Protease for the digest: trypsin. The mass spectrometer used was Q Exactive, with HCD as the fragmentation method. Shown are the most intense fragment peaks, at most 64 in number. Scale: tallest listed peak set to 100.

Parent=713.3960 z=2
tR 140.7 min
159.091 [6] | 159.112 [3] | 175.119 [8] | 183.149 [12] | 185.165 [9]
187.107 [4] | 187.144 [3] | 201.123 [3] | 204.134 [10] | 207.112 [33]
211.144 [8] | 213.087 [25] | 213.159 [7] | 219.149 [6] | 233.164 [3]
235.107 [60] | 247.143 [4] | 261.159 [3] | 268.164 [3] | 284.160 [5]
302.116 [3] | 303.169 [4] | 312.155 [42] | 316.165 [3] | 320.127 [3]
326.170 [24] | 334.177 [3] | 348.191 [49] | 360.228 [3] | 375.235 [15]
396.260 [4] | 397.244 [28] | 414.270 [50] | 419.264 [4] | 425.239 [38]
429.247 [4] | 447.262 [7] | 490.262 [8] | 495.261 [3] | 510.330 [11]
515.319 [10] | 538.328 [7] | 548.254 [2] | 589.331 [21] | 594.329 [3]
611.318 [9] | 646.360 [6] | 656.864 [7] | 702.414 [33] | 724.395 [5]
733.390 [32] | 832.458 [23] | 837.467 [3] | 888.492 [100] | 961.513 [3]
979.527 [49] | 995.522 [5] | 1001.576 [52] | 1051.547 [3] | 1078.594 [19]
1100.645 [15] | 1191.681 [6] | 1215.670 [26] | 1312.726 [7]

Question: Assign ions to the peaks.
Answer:
204.134 y(2)+
414.270 y(4)+
515.319 y(5)+
646.360 y(6)+
733.390 y(7)+
832.458 y(8)+
979.527 y(9)+
490.262 y(9)++
1078.594 y(10)+
1191.681 y(11)+
235.107 b(2)+
348.191 b(3)+
447.262 b(4)+
594.329 b(5)+
187.107 y(2)-NH3+
396.260 y(4)-H2O+
397.244 y(4)-NH3+
961.513 y(9)-H2O+
429.247 b(4)-H2O+
207.112 a(2)+
419.264 a(4)+
183.149 int. PL-CO
185.165 int. LV-CO
211.144 int. PL
213.159 int. LV
219.149 int. VF-CO
233.164 int. FL-CO
247.143 int. VF
261.159 int. FL
268.164 int. PLG
302.116 int. SMT-H2O
316.165 int. FVS-H2O
320.127 int. SMT
334.177 int. FVS
360.228 int. FLV

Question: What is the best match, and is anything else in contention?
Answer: SFLVFVSMTPLGK
Match confidence: 0.99
Runners-up: none found

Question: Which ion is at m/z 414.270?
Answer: You are looking at y(4)+ at m/z 414.270, which corresponds to the last 4 residues (PLGK), charge 1+.